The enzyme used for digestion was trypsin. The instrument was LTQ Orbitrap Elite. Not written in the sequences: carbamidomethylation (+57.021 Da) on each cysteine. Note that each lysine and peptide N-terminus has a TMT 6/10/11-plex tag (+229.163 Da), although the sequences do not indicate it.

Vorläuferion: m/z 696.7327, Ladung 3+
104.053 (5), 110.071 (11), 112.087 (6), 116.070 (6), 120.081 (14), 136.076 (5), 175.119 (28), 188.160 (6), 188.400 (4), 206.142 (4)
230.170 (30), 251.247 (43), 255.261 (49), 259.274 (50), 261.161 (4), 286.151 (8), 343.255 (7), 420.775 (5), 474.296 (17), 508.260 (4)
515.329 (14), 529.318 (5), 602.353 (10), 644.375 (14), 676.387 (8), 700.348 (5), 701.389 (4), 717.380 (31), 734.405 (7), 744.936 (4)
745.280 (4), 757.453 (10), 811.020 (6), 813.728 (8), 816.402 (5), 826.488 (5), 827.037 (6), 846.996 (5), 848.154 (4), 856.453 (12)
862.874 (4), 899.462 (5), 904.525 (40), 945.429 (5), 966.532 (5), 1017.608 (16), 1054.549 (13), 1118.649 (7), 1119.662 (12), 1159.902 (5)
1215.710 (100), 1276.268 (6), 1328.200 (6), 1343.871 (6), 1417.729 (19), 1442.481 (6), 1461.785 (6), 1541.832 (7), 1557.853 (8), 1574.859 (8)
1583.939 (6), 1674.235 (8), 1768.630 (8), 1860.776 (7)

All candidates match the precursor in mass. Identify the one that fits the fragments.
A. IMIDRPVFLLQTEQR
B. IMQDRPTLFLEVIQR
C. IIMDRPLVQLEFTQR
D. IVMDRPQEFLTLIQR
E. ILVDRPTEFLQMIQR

B (IMQDRPTLFLEVIQR).

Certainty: 0.99
Peak identities:
imm. M: 104.053
imm. R-NH3: 112.087
imm. F: 120.081
y1: 175.119
cleaved tag: 230.170
internal LF: 261.161
y2-NH3: 286.151
b1: 343.255
b2: 474.296
y4: 515.329
b3: 602.353
y5: 644.375
b4-NH3: 700.348
internal PTLFLE: 701.389
b4: 717.380
y6: 757.453
b5-NH3: 856.453
y7: 904.525
y8: 1017.608
b7-NH3: 1054.549
y9: 1118.649
y10: 1215.710